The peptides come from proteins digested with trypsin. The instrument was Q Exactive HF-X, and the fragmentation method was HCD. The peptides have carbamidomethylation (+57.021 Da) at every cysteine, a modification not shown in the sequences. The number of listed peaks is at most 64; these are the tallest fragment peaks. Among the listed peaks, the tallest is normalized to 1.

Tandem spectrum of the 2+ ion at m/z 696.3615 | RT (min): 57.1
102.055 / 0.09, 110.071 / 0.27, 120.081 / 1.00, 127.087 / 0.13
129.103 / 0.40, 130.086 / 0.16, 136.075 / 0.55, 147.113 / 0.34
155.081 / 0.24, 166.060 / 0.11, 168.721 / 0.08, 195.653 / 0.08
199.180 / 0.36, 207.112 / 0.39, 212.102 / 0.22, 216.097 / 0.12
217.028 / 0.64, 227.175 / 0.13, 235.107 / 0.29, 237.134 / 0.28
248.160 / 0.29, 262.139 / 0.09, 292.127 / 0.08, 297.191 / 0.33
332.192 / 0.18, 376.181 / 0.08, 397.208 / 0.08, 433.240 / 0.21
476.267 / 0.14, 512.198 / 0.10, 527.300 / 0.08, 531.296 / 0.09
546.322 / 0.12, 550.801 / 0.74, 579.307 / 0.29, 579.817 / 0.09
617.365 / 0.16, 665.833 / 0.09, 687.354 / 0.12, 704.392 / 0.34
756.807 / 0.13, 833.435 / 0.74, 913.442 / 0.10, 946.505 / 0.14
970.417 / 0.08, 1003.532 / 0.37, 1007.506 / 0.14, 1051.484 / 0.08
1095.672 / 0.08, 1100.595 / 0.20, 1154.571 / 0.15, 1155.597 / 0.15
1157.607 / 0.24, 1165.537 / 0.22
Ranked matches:
1. AYGPGLESALTGQK	confident, 99%
Modified residues: none
Formula: C61H98N16O21
Monoisotopic mass: 1390.7092 Da
Matched intensity: 55%
Measured neutral mass: 1390.708 Da
Residues whose order the peaks leave open: A1-Y2, G12-Q13
Peak assignments: 102.06 = Imm-E; 127.09 = int(GP-CO); 129.10 = y1-H2O+; 130.09 = y1-NH3+; 136.08 = Imm-Y; 147.11 = y1+; 155.08 = int(GP); 207.11 = a2+; 212.10 = int(GPG); 235.11 = b2+; 292.13 = b3+; 332.19 = y3+; 397.21 = int(PGLE); 433.24 = y4+; 546.32 = y5+; 550.80 = y11++; 579.31 = y12++; 617.37 = y6+; 687.35 = precursor-H2O++; 704.39 = y7+; 833.44 = y8+; 946.51 = y9+; 1003.53 = y10+; 1100.60 = y11+; 1157.61 = y12+